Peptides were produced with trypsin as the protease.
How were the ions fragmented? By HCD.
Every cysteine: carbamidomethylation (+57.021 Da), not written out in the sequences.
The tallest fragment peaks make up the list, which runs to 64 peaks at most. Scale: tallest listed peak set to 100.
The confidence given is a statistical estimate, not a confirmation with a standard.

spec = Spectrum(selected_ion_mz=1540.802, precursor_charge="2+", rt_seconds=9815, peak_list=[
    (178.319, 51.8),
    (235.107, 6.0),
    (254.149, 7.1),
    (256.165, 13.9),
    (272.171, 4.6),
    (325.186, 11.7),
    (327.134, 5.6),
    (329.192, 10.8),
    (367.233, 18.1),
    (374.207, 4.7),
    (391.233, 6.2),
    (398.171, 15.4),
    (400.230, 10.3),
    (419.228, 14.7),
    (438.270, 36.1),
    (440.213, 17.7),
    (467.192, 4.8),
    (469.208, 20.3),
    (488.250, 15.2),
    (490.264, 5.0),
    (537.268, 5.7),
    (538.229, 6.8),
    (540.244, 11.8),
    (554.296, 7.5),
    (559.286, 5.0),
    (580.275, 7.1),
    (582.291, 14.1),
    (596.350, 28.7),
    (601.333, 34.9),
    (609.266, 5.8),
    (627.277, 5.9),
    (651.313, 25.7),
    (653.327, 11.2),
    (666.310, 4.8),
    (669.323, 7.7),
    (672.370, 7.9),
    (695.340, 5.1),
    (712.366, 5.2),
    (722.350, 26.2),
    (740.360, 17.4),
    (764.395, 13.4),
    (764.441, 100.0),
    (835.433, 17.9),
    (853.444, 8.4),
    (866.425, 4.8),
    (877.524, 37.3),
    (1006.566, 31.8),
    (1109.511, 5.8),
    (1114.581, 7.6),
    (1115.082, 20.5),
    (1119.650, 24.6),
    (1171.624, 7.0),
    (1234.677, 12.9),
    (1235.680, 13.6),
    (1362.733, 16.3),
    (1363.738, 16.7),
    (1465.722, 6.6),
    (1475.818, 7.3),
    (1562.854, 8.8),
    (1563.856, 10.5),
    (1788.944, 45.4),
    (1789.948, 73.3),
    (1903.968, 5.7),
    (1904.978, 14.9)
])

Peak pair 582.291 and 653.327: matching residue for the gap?
Difference 71.036, in line with alanine (A) (residue mass 71.037).

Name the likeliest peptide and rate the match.
AIAYYASLPINDPESLQDIELPAPVAGPR - very strong, 99%

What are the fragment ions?
- y2 +PR, 272.17
- y3 +G, 329.19
- y4 +A, 400.23
- y6 +PV, 596.35
- y8 +PA, 764.44
- y9 +L, 877.52
- y10 +E, 1006.57
- y11 +I, 1119.65
- y12 +D, 1234.68
- y13 +Q, 1362.73
- y14 +L, 1475.82
- y15 +S, 1562.85
- y17 +PE, 1788.94
- y18 +D, 1903.97
- y21++ +PIN, 1114.58
- b3 +AIA, 256.17
- b4 +Y, 419.23
- b5 +Y, 582.29
- b6 +A, 653.33
- b7 +S, 740.36
- b8 +L, 853.44
- b7-H2O, 722.35
- b8-H2O, 835.43
- a4, 391.23
- a5, 554.30
- a7, 712.37
- int(AY), 235.11
- int(PIN), 325.19
- int(YY), 327.13
- int(AYY), 398.17
- int(LPIN), 438.27
- int(PIND), 440.21
- int(AYYA), 469.21
- int(PINDP), 537.27
- int(PINDPE), 666.31
- y12 13C, 1235.68
- y13 13C, 1363.74
- y15 13C, 1563.86
- y17 13C, 1789.95

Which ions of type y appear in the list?
y2, y3, y4, y6, y8, y9, y10, y11, y12, y13, y14, y15, y17, y18 and y21.

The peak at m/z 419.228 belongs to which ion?
m/z 419.228 represents b4, namely the first 4 residues (AIAY), charge 1+.